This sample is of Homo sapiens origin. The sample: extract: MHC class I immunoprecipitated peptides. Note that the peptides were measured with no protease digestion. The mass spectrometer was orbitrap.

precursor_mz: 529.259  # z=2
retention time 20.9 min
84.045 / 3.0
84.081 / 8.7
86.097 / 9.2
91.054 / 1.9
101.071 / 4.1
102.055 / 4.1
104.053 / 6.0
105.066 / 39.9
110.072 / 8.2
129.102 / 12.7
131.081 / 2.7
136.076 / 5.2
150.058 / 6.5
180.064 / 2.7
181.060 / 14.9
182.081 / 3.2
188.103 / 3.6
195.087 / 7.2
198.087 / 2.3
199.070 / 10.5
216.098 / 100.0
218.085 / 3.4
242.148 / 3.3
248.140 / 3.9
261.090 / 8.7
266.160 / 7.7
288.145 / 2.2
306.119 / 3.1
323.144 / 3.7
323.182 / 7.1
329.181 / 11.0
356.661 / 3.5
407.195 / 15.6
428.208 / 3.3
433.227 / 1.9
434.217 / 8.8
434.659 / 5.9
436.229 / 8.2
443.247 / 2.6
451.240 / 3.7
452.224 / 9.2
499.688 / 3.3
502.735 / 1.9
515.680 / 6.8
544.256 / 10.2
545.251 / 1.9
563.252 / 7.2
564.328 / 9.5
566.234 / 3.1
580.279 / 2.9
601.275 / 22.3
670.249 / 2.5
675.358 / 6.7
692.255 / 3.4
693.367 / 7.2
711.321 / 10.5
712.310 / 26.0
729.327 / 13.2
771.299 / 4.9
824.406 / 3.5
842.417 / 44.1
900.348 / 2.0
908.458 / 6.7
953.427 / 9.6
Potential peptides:
1) SQIQGHKEM: 0.99
Modified residues: none
Elemental formula: C43H72N14O15S
Calculated monoisotopic mass: 1056.5022 Da
Explained intensity: 67%
Cleavages seen: 6 of 8
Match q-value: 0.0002
Species: Homo sapiens
Peak labels:
84.045,Imm-E-H2O
84.081,Imm-K-NH3
86.097,Imm-L/I
101.071,Imm-Q
102.055,Imm-E
104.053,Imm-M
110.072,Imm-H
150.058,y(1)
188.103,a(2)
195.087,internal-GH
198.087,b(2)-H2O
199.070,b(2)-NH3
216.098,b(2)
242.148,internal-QI
261.090,y(2)-H2O
266.160,internal-HK
323.144,internal-QGH
323.182,internal-GHK
329.181,b(3)
356.661,y(6)-NH3^2
407.195,y(3)
436.229,internal-IQGH
451.240,internal-QGHK
452.224,internal-GHKE
544.256,y(4)
601.275,y(5)
711.321,y(6)-H2O
712.310,y(6)-NH3
729.327,y(6)
824.406,y(7)-H2O
842.417,y(7)
908.458,b(8)